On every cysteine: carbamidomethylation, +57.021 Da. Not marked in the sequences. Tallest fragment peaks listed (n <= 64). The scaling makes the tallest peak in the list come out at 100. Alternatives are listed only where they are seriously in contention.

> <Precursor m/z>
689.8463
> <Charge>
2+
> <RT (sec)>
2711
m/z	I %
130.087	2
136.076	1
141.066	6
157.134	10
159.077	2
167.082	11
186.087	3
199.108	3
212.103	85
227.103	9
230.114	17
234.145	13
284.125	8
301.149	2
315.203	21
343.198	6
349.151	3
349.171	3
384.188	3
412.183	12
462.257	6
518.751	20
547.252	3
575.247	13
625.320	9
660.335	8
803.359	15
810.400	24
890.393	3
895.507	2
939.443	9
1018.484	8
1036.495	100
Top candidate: ASAIPEGQYIDSK
Conf.: 99%
Lower-ranked matches: -
Mods: none
Elemental formula: C60H95N15O22
Calculated mass: 1377.6776 Da
Explained intensity: 87%
From protein: Myosin-2 (Myh2, G3UW82)
Protein positions: 734-746
Protein's organism: Mus musculus
Observed mass: 1377.678 Da
Specificity: one end was not made by the enzyme
Interpreted peaks: 130.09 is y1-NH3, 136.08 is Imm-Y, 141.07 is b2-H2O, 159.08 is b2, 186.09 is int GQ, 199.11 is int PE-CO, 212.10 is b3-H2O, 227.10 is int PE, 230.11 is b3, 234.15 is y2, 284.13 is int PEG, 315.20 is a4, 343.20 is b4, 349.15 is int GQY, 349.17 is y3, 412.18 is int PEGQ, 462.26 is y4, 518.75 is y9++, 575.25 is int PEGQY, 625.32 is y5, 810.40 is y7, 939.44 is y8, 1018.48 is y9-H2O, 1036.50 is y9

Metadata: The sample comes from Mus musculus. Sample conditions: material: soleus muscle fiber sarcoplasm, laser-microdissected; extract: tryptic digest. Enzyme: trypsin. MS used: Q Exactive.